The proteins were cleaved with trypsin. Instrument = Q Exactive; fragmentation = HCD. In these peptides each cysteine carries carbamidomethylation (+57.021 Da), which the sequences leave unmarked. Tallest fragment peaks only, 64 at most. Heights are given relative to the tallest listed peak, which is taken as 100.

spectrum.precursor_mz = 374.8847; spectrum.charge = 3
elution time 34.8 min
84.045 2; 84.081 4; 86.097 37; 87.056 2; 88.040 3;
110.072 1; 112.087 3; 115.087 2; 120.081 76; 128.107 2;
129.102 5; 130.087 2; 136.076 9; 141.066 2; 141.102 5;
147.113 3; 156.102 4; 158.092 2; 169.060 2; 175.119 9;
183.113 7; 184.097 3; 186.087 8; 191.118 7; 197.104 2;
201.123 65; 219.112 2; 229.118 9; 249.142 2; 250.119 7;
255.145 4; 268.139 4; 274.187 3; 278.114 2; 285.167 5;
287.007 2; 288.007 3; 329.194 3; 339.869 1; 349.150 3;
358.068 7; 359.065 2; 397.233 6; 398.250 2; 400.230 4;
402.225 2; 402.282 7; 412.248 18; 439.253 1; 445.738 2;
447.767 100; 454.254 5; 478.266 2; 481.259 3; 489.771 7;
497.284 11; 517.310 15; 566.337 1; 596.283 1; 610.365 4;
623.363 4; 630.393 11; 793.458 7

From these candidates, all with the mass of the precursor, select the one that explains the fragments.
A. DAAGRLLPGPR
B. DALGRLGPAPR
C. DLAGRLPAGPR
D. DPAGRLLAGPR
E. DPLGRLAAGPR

C - DLAGRLPAGPR.

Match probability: 0.99
Annotated peaks:
immonium L/I 86.097
a1 88.040
immonium R-NH3 112.087
y1-NH3 158.092
y1 175.119
a2 201.123
b2 229.118
y5²⁺ 249.142
y2-NH3 255.145
int AGR 285.167
y3 329.194
int LAGR 398.250
y4 400.230
y8²⁺ 412.248
y9-NH3²⁺ 439.253
y9²⁺ 447.767
y5 497.284
y6 610.365
Apparently also in the isolation window: FANYIDKVR, charge 3, m/z 375.87; its peaks: b2 219.112, y2 274.187, y3 402.282, y4 517.310, y5 630.393, y6 793.458